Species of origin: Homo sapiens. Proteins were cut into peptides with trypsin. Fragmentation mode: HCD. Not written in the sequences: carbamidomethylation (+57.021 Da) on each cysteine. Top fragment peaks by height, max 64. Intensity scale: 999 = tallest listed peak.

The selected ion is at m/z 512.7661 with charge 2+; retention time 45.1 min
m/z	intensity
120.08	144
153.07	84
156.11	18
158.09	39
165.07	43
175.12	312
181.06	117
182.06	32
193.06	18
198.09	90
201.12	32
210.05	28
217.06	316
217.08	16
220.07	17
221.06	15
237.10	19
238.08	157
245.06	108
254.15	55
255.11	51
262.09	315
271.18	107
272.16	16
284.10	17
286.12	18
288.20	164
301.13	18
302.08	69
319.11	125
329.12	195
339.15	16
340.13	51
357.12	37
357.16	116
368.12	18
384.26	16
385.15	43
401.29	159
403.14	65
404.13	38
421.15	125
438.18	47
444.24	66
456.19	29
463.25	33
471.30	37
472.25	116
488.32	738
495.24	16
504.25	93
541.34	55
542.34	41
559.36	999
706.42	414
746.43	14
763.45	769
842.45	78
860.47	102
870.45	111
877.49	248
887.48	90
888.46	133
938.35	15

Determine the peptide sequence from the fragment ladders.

Neutral precursor mass: 1023.518 Da, from m/z 512.7661 at charge 2+.

y series, C-terminal residue first, counted from water plus a proton (19.018):
y1 175.12: +156.10 = R
y2 288.20: +113.08 = L/I
y3 401.29: +113.09 = L/I
y4 488.32: +87.03 = S
y5 559.36: +71.04 = A
y6 706.42: +147.06 = F
y7 763.45: +57.03 = G
y8 877.49: +114.04 = N
Remainder from the last y ion to MH+: 147.03 = M(+15.99)

b ladder as read from the N-terminus, with a proton (1.007) as the base:
b2 262.09: +261.08 = a gap consistent with C(+57.02) + T, or M(+15.99) + N
b3 319.11: +57.02 = G

Peptide match M[Oxidation]NGFASLLR; calc. mass 1023.517 Da. These steps cannot tell L from I.

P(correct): 99%
Peak identities:
y1 +R: 175.12
y2 +L: 288.20
y3 +L: 401.29
y4 +S: 488.32
y5 +A: 559.36
y6 +F: 706.42
y7 +G: 763.45
y8 +N: 877.49
b2 +M[Oxidation]N: 262.09
b3 +G: 319.11
y1-NH3: 158.09
y2-NH3: 271.18
y3-NH3: 384.26
y4-NH3: 471.30
y5-H2O: 541.34
y8-NH3: 860.47
b2-CH4SO: 198.09
b2-NH3: 245.06
b3-CH4SO: 255.11
b3-NH3: 302.08
precursor-NH3²⁺: 504.25
int SL: 201.12
int ASL-H2O: 254.15
int ASL: 272.16
immonium F: 120.08